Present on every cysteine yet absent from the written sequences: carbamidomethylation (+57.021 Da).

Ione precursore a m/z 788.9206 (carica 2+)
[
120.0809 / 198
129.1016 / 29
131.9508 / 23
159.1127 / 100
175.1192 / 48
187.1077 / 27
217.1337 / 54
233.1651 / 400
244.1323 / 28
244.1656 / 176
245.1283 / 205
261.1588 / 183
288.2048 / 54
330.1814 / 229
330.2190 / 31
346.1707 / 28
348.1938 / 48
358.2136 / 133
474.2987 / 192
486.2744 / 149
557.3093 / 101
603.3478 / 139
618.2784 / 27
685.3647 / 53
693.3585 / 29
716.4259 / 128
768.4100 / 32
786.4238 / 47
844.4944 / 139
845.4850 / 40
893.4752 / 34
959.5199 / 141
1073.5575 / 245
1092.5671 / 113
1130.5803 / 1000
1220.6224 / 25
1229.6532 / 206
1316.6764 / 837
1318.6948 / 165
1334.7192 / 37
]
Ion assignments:
- 120.0809: imm(F)
- 159.1127: internal SV-CO
- 175.1192: y1
- 187.1077: internal SV
- 233.1651: a2
- 261.1588: b2
- 288.2048: y2
- 330.1814: b3-H2O
- 348.1938: b3
- 474.2987: y4
- 486.2744: b5-H2O
- 603.3478: y5
- 716.4259: y6
- 844.4944: y7
- 959.5199: y8
- 1073.5575: y9
- 1130.5803: y10
- 1229.6532: y11
- 1316.6764: y12
Match: FISVGNDQLESVIR
Est. probability: 0.99
Alternatives: n/a
Elemental formula: C69H113N19O23 | Theoretical neutral mass: 1575.8257 Da | Precursor error: +0.6 ppm | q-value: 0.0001 | Protein: Nucleoporin NUP188 homolog (LOC113496510, A0A7E5VTB5) | Protein's organism: Trichoplusia ni | Observed mass: 1575.827 Da | Stretches of unproven order: F1-I2, S11-V12

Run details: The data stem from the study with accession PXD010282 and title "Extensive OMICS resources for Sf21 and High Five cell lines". Organisms in this study: Spodoptera frugiperda and Trichoplusia ni. Sample details: strain: High Five; material: cells; extract: tryptic peptides, high pH reversed-phase prefractionated; method: MaxQuant Andromeda peak list, HCD FTMS. The peptides result from digestion with trypsin. Fragment m/z values are singly charged equivalents where a charge could be assigned, and as recorded otherwise.